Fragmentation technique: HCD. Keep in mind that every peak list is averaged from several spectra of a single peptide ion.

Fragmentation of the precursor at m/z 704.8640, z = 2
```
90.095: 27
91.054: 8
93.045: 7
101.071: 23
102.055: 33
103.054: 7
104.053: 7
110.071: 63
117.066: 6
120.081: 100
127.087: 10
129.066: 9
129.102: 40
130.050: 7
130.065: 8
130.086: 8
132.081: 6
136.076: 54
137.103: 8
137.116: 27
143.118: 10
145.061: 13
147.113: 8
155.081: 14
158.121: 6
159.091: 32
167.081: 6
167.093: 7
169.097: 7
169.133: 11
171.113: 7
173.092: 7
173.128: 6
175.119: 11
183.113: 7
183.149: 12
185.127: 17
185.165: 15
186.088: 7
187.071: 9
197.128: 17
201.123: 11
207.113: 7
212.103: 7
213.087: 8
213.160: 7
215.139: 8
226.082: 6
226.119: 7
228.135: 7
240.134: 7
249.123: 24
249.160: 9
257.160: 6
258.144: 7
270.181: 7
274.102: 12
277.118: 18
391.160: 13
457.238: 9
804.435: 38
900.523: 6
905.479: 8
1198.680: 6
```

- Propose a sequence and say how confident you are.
  FENLTPLHANSR[Label:13C(6)15N(4)], 99%

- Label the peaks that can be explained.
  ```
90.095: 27 ?
91.054: 8 ?
93.045: 7 ?
101.071: 23 ?
102.055: 33 immonium E
103.054: 7 ?
104.053: 7 ?
110.071: 63 immonium H
117.066: 6 ?
120.081: 100 immonium F
127.087: 10 ?
129.066: 9 ?
129.102: 40 ?
130.050: 7 ?
130.065: 8 ?
130.086: 8 ?
132.081: 6 ?
136.076: 54 ?
137.103: 8 ?
137.116: 27 ?
143.118: 10 ?
145.061: 13 ?
147.113: 8 ?
155.081: 14 ?
158.121: 6 ?
159.091: 32 ?
167.081: 6 ?
167.093: 7 ?
169.097: 7 ?
169.133: 11 ?
171.113: 7 ?
173.092: 7 ?
173.128: 6 ?
175.119: 11 ?
183.113: 7 ?
183.149: 12 ?
185.127: 17 y1+
185.165: 15 ?
186.088: 7 ?
187.071: 9 ?
197.128: 17 ?
201.123: 11 ?
207.113: 7 ?
212.103: 7 ?
213.087: 8 ?
213.160: 7 ?
215.139: 8 ?
226.082: 6 ?
226.119: 7 ?
228.135: 7 ?
240.134: 7 ?
249.123: 24 a2+
249.160: 9 ?
257.160: 6 ?
258.144: 7 ?
270.181: 7 ?
274.102: 12 ?
277.118: 18 b2+
391.160: 13 b3+
457.238: 9 y4+
804.435: 38 y7+
900.523: 6 ?
905.479: 8 y8+
1198.680: 6 ?
```

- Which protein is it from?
  Transcription termination factor Rho (rho, P0AG30), residues 133 to 144.